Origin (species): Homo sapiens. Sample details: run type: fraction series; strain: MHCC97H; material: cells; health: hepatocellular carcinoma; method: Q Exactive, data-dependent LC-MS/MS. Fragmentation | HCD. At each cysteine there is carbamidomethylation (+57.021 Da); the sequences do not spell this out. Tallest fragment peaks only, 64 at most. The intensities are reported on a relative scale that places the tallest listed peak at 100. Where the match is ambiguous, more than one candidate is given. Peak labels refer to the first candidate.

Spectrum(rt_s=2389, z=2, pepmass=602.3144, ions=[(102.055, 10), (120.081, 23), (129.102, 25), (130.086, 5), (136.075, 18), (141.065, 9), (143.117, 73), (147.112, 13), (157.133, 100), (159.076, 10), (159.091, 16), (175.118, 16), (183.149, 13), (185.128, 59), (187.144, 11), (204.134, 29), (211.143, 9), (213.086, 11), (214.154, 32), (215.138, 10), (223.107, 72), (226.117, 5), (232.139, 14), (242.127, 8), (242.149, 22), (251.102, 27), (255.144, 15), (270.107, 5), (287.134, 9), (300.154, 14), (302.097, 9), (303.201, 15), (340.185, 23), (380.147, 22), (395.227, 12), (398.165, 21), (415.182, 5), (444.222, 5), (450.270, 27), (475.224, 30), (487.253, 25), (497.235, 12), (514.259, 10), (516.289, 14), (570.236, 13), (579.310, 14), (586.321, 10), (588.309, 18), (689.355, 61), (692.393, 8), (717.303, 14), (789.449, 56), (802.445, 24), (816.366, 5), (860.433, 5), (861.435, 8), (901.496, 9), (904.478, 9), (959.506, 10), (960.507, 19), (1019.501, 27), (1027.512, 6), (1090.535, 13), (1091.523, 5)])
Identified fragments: y1 (147.112), y2 (204.134), y3 (303.201), y4 (450.270), y5 (579.310), y6 (692.393), y7 (789.449), y7++ (395.227), y8 (904.478), y9 (1019.501), y10 (1090.535), b2 (185.128), b3 (300.154), b4 (415.182), y1-H2O (129.102), y1-NH3 (130.086), y8-NH3++ (444.222), a2 (157.133), internal ADD (302.097), internal PLE (340.185), internal PLEF (487.253), internal PLEFV (586.321), imm. E (102.055), imm. F (120.081)
First choice: LADDPLEFVGK [99%]
Modifications: none; Formula: C55H86N12O18; Theoretical neutral mass: 1202.6183 Da; Bond coverage: 10 of 10; Taxon: Homo sapiens; Observed mass: 1202.614 Da